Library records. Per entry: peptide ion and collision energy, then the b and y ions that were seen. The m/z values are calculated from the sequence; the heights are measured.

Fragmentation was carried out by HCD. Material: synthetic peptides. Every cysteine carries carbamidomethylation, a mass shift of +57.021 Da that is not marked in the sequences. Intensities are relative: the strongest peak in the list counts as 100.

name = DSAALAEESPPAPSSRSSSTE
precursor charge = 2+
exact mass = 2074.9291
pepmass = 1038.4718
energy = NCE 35
# mz Height label
148.060 2 y1
203.066 4 b2
249.108 3 y2
274.103 30 b3
345.140 59 b4
458.225 19 b5
529.262 13 b6
553.260 4 y11^2
601.786 27 y12^2
658.304 6 b7
666.305 3 y6
753.337 5 y7
787.347 3 b8
840.369 2 y8
874.379 2 b9
937.422 49 y9
1008.459 6 y10
1105.512 23 y11
1202.565 100 y12
1289.597 30 y13
1418.639 9 y14
1547.682 5 y15
1618.719 3 y16

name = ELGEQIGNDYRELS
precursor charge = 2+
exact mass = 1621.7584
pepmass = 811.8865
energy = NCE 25
# mz Height label
219.134 3 y2
243.134 10 b2
300.155 5 b3
348.177 2 y3
429.198 8 b4
504.278 9 y4
557.257 15 b5
597.791 5 y10^2
638.302 5 b11^2
662.312 1 y11^2
667.341 17 y5
670.341 16 b6
690.823 5 y12^2
702.823 22 b12^2
727.362 2 b7
747.365 2 y13^2
759.365 13 b13^2
782.368 10 y6
841.405 1 b8
896.411 11 y7
953.432 100 y8
956.432 2 b9
1066.516 36 y9
1194.575 16 y10
1275.596 4 b11
1323.618 2 y11
1380.639 11 y12
1404.639 2 b12

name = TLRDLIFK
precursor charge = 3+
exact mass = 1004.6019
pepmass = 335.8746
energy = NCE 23
# mz Height label
147.113 28 y1
186.124 1 b3^2
204.136 5 y3^2
215.139 3 b2
243.637 9 b4^2
294.181 51 y2
300.179 3 b5^2
371.240 1 b3
396.242 47 y6^2
407.265 18 y3
452.784 100 y7^2
486.267 20 b4
520.349 4 y4
599.351 34 b5
712.435 5 b6

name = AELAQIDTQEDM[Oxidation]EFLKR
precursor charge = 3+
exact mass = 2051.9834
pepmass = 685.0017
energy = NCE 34
# mz Height label
175.119 44 y1
201.087 100 b2
303.214 17 y2
314.171 34 b3
385.208 6 b4
416.298 13 y3
420.226 2 y6^2
477.739 3 y7^2
513.267 2 b5
542.261 5 y8^2
563.366 13 y4
606.290 6 y9^2
656.814 17 y10^2
692.409 12 y5
714.327 21 y11^2
770.869 18 y12^2
834.898 5 y13^2
839.444 13 y6
870.417 12 y14^2
926.959 4 y15^2
954.471 13 y7
1083.514 16 y8
1211.573 5 y9
1312.620 8 y10
1427.647 12 y11
1540.731 3 y12

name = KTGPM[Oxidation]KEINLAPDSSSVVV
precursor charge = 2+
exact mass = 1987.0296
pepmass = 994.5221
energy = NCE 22
# mz Height label
789.399 31 y8
836.914 15 b16^2
860.436 8 y9
886.448 77 b17^2
935.983 100 b18^2
1128.608 8 b10
1199.645 31 b11
1200.647 8 y12

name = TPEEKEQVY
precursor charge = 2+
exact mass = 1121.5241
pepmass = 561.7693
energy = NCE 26
# mz Height label
182.081 37 y1
199.108 14 b2
281.150 15 y2
328.150 5 b3
421.698 14 b7^2
462.719 18 y7^2
471.232 71 b8^2
511.245 100 y8^2
585.288 4 b5
666.346 6 y5
714.330 6 b6
795.388 16 y6
842.389 28 b7
924.431 28 y7
941.457 36 b8
1021.484 7 y8

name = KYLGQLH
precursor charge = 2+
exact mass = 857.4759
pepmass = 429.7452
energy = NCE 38
# mz Height label
156.077 100 y1
269.161 33 y2
292.166 3 b2
352.211 1 b6^2
397.219 2 y3
405.250 2 b3
454.241 14 y4
567.325 11 y5
590.330 4 b5
730.388 5 y6

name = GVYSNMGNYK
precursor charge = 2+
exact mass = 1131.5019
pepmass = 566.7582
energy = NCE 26
# mz Height label
147.113 45 y1
157.097 24 b2
310.176 10 y2
320.160 17 b3
481.241 29 y4
488.713 27 y8^2
612.281 19 y5
726.324 50 y6
813.356 96 y7
976.419 100 y8

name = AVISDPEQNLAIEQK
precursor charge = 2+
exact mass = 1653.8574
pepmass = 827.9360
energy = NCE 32
# mz Height label
147.113 7 y1
171.113 54 b2
275.171 13 y2
284.197 24 b3
371.229 6 b4
404.214 20 y3
486.256 5 b5
517.298 23 y4
585.312 49 y10^2
588.335 32 y5
642.825 5 y11^2
701.419 13 y6
815.462 17 y7
943.521 16 y8
954.453 2 b9
1067.537 2 b10
1072.563 9 y9
1138.574 2 b11
1169.616 100 y10
1284.643 16 y11
1371.675 33 y12
1484.759 8 y13

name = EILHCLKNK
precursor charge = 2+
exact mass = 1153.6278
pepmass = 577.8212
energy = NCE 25
# mz Height label
147.113 21 y1
243.134 32 b2
261.156 40 y2
356.218 5 b3
389.251 7 y3
400.216 38 y6^2
447.747 5 b7^2
456.758 100 y7^2
493.277 19 b4
502.335 7 y4
504.768 18 b8^2
513.300 16 y8^2
653.308 8 b5
662.365 42 y5
766.392 19 b6
799.424 59 y6
894.487 28 b7
912.508 41 y7
1008.530 7 b8